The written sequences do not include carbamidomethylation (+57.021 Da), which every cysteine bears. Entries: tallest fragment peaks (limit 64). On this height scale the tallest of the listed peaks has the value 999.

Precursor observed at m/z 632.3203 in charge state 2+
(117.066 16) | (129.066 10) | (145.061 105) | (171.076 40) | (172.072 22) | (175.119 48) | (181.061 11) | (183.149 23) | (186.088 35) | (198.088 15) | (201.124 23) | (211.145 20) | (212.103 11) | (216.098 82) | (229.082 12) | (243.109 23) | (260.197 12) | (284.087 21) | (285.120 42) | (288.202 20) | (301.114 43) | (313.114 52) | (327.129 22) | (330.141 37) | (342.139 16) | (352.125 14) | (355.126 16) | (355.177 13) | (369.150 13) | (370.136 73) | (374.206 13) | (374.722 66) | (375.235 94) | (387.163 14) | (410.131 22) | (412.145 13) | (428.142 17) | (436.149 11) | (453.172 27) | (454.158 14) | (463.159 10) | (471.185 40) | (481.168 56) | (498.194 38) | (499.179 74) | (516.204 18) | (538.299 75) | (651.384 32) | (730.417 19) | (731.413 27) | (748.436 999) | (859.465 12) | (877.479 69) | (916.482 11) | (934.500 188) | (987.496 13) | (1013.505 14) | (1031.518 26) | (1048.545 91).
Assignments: 175.119: y1 | 288.202: y2 | 375.235: y3 | 538.299: y4 | 651.384: y5 | 748.436: y6 | 374.722: y6 2+ | 877.479: y7 | 934.500: y8 | 1048.545: y9 | 145.061: b2 | 216.098: b3 | 330.141: b4 | 387.163: b5 | 516.204: b6 | 731.413: y6-NH3 | 859.465: y7-H2O | 916.482: y8-H2O | 1031.518: y9-NH3 | 198.088: b3-H2O | 313.114: b4-NH3 | 369.150: b5-H2O | 370.136: b5-NH3 | 498.194: b6-H2O | 499.179: b6-NH3 | 117.066: a2 | 129.066: internal GA | 172.072: internal NG | 183.149: internal PL-CO | 186.088: internal AN | 201.124: internal SI | 211.145: internal PL | 243.109: internal GAN | 301.114: internal NGE | 374.206: internal PLY
Candidate: SGANGEPLYSIR 0.99
Elemental formula: C54H86N16O19
Share of listed intensity explained: 84%
Bonds covered: 10 of 11
Taxon: Homo sapiens
Neutral mass: 1262.626 Da

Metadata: Species of origin: Homo sapiens. Peptide fragmentation: HCD.